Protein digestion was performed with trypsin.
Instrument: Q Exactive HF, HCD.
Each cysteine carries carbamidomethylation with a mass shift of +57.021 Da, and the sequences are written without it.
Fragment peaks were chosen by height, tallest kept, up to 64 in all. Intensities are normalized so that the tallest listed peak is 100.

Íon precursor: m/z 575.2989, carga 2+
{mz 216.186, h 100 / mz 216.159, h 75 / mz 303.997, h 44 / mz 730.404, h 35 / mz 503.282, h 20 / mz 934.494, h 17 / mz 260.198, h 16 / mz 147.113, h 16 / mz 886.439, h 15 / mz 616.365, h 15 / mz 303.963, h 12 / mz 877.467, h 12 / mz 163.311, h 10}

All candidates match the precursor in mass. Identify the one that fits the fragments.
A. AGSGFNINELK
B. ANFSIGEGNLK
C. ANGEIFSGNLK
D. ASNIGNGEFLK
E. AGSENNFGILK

Candidate A. b and y ion matches: 7 for A, 3 for B, 2 for C, 3 for D and 3 for E.

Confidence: 99%
Assignments:
* 147.113 = y1
* 260.198 = y2
* 503.282 = y4
* 616.365 = y5
* 730.404 = y6
* 877.467 = y7
* 934.494 = y8